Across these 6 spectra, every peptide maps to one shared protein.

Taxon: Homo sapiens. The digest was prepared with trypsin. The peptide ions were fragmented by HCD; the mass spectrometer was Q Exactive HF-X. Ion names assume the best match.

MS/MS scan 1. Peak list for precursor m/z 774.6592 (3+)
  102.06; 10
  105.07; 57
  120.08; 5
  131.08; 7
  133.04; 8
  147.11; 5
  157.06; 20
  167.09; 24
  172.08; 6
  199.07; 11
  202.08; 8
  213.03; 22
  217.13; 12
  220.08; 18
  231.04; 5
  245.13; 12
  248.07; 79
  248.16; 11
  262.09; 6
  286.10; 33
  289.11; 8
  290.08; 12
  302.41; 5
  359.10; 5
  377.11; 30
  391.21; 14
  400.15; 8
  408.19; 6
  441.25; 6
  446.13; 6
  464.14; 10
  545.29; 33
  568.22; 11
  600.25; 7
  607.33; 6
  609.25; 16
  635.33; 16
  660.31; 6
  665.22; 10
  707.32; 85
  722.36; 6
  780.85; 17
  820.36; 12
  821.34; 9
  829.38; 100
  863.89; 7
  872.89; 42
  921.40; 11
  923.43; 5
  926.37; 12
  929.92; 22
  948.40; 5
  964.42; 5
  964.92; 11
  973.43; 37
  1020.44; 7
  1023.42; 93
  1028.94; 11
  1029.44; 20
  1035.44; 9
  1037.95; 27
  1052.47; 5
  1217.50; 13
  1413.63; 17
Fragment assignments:
147.11  y1
248.16  y2
408.19  y3
568.22  y4
926.37  y8
1023.42  y9
1217.50  y10
609.25  y10 2+
1413.63  y12
707.32  y12 2+
780.85  y13 2+
829.38  y14 2+
872.89  y15 2+
929.92  y16 2+
973.43  y17 2+
1037.95  y18 2+
248.07  b2
377.11  b3
464.14  b4
665.22  b6
600.25  y10-H2O 2+
863.89  y15-H2O 2+
921.40  y16-NH3 2+
964.42  y17-H2O 2+
964.92  y17-NH3 2+
1028.94  y18-H2O 2+
1029.44  y18-NH3 2+
359.10  b3-H2O
446.13  b4-H2O
220.08  a2
202.08  internal-SN
217.13  internal-PF-CO
245.13  internal-PF
262.09  internal-C[+57.0215]T
289.11  internal-SNS
290.08  internal-C[+57.0215]E
391.21  internal-PVH[+57.0215]
441.25  internal-PFPV
545.29  internal-PVH[+57.0215]PG
635.33  internal-PFPVH[+57.0215]
102.06  Imm-E
120.08  Imm-F
133.04  Imm-C(cam)
Interpretation: SC[+57.0215]ESNSPFPVH[+57.0215]PGTAEC[+57.0215]C[+57.0215]TK
Reliability: good, 90%

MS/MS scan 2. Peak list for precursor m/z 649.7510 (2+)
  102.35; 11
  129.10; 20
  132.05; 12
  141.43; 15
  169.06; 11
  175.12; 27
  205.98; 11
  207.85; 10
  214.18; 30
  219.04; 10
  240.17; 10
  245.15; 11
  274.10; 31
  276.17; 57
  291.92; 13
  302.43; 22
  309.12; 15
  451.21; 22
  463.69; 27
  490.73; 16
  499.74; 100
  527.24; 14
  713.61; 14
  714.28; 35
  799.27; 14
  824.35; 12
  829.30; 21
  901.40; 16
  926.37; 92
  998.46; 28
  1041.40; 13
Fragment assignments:
175.12  y1
276.17  y2
714.28  y5
829.30  y6
926.37  y7
463.69  y7 2+
1041.40  y8
169.06  b2-H2O
Interpretation: EGADPDC[+57.0215]YDTR
Reliability: firm, 99%

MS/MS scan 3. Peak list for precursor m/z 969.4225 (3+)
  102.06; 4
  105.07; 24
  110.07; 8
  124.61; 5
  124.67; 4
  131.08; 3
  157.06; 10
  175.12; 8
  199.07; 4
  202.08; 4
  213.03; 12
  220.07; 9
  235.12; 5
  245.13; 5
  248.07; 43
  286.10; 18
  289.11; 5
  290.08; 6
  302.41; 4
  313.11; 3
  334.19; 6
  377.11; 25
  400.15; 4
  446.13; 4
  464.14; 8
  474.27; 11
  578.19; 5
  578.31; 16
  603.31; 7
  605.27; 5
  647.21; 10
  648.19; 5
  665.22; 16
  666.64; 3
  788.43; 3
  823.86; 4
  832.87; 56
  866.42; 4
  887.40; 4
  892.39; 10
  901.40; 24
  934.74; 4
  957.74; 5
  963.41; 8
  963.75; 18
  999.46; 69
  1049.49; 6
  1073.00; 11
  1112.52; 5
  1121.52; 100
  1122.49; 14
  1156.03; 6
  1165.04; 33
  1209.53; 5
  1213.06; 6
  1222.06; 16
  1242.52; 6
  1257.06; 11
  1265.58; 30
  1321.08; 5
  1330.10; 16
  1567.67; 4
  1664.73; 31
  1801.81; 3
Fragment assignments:
175.12  y1
474.27  y4
603.31  y5
788.43  y6
1049.49  y8
1209.53  y9
605.27  y9 2+
1567.67  y13
1664.73  y14
832.87  y14 2+
1801.81  y15
901.40  y15 2+
999.46  y17 2+
1073.00  y18 2+
1121.52  y19 2+
1165.04  y20 2+
1222.06  y21 2+
1265.58  y22 2+
1330.10  y23 2+
248.07  b2
377.11  b3
464.14  b4
578.19  b5
665.22  b6
1242.52  b11
823.86  y14-H2O 2+
892.39  y15-H2O 2+
1112.52  y19-H2O 2+
1156.03  y20-H2O 2+
1213.06  y21-H2O 2+
1257.06  y22-NH3 2+
1321.08  y23-H2O 2+
446.13  b4-H2O
647.21  b6-H2O
648.19  b6-NH3
220.07  a2
963.41  precursor-H2O 3+
963.75  precursor-NH3 3+
202.08  internal-SN
235.12  internal-HP
245.13  internal-PF
289.11  internal-SNS
290.08  internal-C[+57.0215]E
334.19  internal-PVH
578.31  internal-PFPVH
102.06  Imm-E
110.07  Imm-H
Interpretation: SC[+57.0215]ESNSPFPVHPGTAEC[+57.0215]C[+57.0215]TK[+57.0215]EGLER
Reliability: good, 90%

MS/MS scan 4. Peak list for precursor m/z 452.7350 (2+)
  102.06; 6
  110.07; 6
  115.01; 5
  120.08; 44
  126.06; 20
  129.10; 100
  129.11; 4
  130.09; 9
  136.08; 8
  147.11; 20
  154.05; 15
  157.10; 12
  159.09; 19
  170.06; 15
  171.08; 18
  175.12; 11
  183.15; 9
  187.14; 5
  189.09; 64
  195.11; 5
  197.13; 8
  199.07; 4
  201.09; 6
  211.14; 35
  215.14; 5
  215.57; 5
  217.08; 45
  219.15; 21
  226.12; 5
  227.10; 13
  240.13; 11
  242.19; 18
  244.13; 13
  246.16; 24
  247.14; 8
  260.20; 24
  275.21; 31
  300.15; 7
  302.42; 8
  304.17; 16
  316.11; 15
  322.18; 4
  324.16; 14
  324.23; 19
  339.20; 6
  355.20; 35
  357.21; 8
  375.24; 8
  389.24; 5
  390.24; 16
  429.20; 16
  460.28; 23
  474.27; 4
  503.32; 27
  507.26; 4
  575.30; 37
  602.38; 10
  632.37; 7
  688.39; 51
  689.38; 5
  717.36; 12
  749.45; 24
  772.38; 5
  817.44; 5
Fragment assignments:
147.11  y1
260.20  y2
389.24  y3
460.28  y4
575.30  y5
688.39  y6
817.44  y7
217.08  b2
129.10  y1-H2O
130.09  y1-NH3
242.19  y2-H2O
199.07  b2-H2O
189.09  a2
300.15  internal-IDA
316.11  internal-DAE
429.20  internal-EIDA
102.06  Imm-E
Interpretation: SEIDAELK
Reliability: firm, 99%

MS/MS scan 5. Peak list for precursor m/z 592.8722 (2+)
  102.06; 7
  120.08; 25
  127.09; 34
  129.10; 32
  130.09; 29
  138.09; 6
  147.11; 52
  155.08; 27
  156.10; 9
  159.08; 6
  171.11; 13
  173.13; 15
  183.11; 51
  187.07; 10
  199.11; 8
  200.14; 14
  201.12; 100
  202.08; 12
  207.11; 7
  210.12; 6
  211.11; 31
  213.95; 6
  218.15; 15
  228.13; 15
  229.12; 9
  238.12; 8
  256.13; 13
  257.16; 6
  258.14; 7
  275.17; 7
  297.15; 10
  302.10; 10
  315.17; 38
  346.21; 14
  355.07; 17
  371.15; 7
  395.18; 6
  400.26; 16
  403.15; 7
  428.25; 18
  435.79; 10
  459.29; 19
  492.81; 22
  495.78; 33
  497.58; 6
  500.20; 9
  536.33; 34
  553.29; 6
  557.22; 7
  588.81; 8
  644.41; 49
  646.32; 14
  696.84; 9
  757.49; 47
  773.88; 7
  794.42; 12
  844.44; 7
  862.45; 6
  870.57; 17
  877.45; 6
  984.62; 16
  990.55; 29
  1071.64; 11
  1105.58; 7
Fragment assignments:
147.11  y1
275.17  y2
346.21  y3
459.29  y4
644.41  y5
757.49  y6
870.57  y7
435.79  y7 2+
984.62  y8
492.81  y8 2+
1071.64  y9
536.33  y9 2+
201.12  b2
315.17  b3
428.25  b4
129.10  y1-H2O
130.09  y1-NH3
257.16  y2-H2O
258.14  y2-NH3
183.11  b2-H2O
297.15  b3-H2O
173.13  a2
400.26  a4
200.14  internal-NL-CO
202.08  internal-SN
228.13  internal-NL
Interpretation: LSNLIK[+57.0215]LAQK
Reliability: good, 90%

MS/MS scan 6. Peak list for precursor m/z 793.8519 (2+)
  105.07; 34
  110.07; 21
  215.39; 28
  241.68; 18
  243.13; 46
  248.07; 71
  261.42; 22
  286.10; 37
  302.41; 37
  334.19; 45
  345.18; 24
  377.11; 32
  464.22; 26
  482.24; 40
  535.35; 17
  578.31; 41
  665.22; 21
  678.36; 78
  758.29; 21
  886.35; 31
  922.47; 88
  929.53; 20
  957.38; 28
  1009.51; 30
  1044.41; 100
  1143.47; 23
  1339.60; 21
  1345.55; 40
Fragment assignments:
345.18  y4
482.24  y5
678.36  y7
922.47  y9
1009.51  y10
248.07  b2
377.11  b3
665.22  b6
464.22  y5-H2O
334.19  internal-PVH
578.31  internal-PFPVH
110.07  Imm-H
Interpretation: SC[+57.0215]ESNSPFPVHPGTA
Reliability: firm, 99%

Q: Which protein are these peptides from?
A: Vitamin D-binding protein (GC, P02774).

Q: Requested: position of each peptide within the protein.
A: EGADPDCYDTR (77-87), SCESNSPFPVHPGTA (95-109), SCESNSPFPVHPGTAECCTK (95-114), SCESNSPFPVHPGTAECCTKEGLER (95-119), LSNLIKLAQK (233-242), SEIDAELK (464-471).

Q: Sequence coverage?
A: A total of 54 of 474 residues (11%).